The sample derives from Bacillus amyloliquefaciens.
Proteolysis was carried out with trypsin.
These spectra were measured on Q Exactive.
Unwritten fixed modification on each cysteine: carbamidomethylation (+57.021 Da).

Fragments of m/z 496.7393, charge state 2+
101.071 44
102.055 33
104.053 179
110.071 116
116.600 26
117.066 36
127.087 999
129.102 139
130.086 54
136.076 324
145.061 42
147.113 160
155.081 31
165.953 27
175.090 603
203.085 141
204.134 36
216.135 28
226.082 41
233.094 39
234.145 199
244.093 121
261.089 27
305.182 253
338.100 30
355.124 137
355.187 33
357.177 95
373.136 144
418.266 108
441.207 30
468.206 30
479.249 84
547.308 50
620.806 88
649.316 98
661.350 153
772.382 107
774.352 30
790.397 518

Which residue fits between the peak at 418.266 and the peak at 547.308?
The gap comes to 129.042. The residue that fits is glutamate (E), residue mass 129.043.

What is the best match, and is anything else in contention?
AMENELASK 99%

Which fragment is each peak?
102.055: immonium E
104.053: immonium M
129.102: y1-H2O
130.086: y1-NH3
147.113: y1
175.090: a2
203.085: b2
216.135: y2-H2O
226.082: int. EN-H2O
233.094: int. ME-CO
234.145: y2
244.093: int. EN
261.089: int. ME
305.182: y3
355.124: int. ENE-H2O
357.177: int. NEL
373.136: int. ENE
418.266: y4
547.308: y5
661.350: y6
772.382: y7-H2O
790.397: y7

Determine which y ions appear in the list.
y1, y2, y3, y4, y5, y6 and y7.

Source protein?
Rrf2 family transcriptional regulator (PV946_06420, A0AAP3YCW4), residues 115 to 123 (other genes whose proteins hold it: 1).

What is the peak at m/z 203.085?
m/z 203.085 is identified as b2, representing the first 2 residues (AM), charge 1+.

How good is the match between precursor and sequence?
Theoretical m/z 496.7395; mass error -0.4 ppm.